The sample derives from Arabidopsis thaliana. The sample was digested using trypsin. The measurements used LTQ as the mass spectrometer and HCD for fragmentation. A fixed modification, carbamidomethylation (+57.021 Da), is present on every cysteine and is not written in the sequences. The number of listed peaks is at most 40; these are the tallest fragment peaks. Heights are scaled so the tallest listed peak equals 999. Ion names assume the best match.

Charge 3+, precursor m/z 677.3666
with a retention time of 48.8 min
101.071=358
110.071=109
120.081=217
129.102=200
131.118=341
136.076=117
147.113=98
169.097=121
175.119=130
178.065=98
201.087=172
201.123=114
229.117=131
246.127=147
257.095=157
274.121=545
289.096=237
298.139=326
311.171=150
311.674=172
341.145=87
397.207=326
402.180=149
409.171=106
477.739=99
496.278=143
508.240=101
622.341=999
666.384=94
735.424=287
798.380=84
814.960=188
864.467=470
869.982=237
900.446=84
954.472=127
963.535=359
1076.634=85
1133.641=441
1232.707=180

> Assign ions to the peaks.
y1+ 175.119
y5+ 622.341
y5++ 311.674
y6+ 735.424
y7+ 864.467
y8+ 963.535
y10+ 1133.641
y11+ 1232.707
y15++ 814.960
b2+ 274.121
b3+ 402.180
b7+ 798.380
b9+ 954.472
y16-H2O++ 869.982
a2+ 246.127
int PA 169.097
int AE 201.087
int EV-CO 201.123
int EV 229.117
int CQ 289.096
int PAE 298.139
int PAEV 397.207
int PAEVV 496.278
Imm-Q 101.071
Imm-H 110.071

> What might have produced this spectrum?
ICQPAEVVGLVEIPNHVR
Match confidence: 99%

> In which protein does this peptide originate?
L-arabinokinase (ARA1, O23461), residues 761 to 778 (shared; other genes: 3).

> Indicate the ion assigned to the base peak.
The peak at m/z 622.341 is assigned to y5+, which represents the last 5 residues (PNHVR), charge 1+.

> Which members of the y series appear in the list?
y1, y5, y6, y7, y8, y10, y11 and y15.

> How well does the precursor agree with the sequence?
m/z (calc) = 677.3666; error = 0.0 ppm.